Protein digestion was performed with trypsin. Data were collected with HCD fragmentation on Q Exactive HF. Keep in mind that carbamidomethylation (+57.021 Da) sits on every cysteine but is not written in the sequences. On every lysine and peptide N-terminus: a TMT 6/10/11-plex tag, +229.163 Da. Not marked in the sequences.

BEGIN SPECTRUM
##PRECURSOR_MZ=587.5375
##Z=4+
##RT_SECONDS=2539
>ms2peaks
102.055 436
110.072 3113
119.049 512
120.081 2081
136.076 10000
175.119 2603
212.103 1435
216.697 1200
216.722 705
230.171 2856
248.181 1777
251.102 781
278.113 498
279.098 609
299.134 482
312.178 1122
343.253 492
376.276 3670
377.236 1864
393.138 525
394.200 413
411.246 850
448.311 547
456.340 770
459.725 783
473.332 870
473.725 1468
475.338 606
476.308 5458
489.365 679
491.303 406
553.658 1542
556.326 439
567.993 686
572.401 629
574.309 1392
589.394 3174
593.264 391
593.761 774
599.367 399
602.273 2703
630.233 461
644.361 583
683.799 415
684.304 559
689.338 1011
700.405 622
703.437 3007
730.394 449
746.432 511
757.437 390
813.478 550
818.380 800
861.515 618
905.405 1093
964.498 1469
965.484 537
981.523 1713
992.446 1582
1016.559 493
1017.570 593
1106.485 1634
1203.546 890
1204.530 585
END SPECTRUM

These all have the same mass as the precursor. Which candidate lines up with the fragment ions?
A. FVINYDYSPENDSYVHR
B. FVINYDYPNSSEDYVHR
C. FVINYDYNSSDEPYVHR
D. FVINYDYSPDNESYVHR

Option B: FVINYDYPNSSEDYVHR.

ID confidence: very high
Labelled peaks: 102.055 Imm-E | 110.072 Imm-H | 120.081 Imm-F | 136.076 Imm-Y | 175.119 y1 | 212.103 int PN | 230.171 whole tag | 251.102 int YD-CO | 278.113 int NY | 279.098 int YD | 299.134 int PNS | 312.178 y2 | 377.236 b1 | 393.138 int NYD | 411.246 y3 | 448.311 a2 | 476.308 b2 | 574.309 y4 | 589.394 b3 | 593.264 y10-H2O++ | 593.761 y10-NH3++ | 602.273 y10++ | 630.233 int PNSSED | 683.799 y11++ | 684.304 y11++ isotope | 689.338 y5 | 703.437 b4 | 818.380 y6 | 905.405 y7 | 964.498 b6-NH3 | 981.523 b6 | 992.446 y8 | 1106.485 y9 | 1203.546 y10